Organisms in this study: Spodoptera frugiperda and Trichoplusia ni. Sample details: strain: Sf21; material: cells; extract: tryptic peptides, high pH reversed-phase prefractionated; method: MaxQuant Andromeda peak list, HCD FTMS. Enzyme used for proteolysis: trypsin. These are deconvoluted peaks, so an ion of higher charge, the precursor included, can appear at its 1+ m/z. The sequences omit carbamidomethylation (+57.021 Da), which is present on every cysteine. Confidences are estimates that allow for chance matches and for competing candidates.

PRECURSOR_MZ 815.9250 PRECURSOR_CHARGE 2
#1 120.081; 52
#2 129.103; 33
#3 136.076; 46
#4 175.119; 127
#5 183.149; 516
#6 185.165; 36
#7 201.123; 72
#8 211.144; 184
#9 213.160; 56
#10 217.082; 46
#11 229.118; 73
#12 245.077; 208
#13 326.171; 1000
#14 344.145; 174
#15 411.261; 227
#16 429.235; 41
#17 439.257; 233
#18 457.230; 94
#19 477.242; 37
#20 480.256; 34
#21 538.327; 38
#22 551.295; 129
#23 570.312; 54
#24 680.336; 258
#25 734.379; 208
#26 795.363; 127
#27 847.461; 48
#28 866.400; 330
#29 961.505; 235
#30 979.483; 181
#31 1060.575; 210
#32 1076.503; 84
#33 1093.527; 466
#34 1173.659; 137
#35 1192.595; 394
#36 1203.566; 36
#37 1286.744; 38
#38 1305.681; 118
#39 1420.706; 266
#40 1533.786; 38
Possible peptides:
1. PIDIVNLADEAASFR (very high)
Modified residues: none
Monoisotopic mass: 1629.8362 Da
Mass error: -0.5 ppm
Share of listed intensity explained: 79%
Order not shown by the fragments: A12-F14
Ions assigned:
120.081,imm(F)
175.119,y1
183.149,a2
185.165,internal IV-CO
201.123,internal ID-CO
211.144,b2
213.160,internal IV
217.082,internal DE-CO
229.118,internal ID
245.077,internal DE
326.171,b3
411.261,a4
439.257,b4
480.256,y4
538.327,b5
551.295,y5
680.336,y6
795.363,y7
866.400,y8
979.483,y9
1076.503,y10-NH3
1093.527,y10
1192.595,y11
1305.681,y12
1420.706,y13
1533.786,y14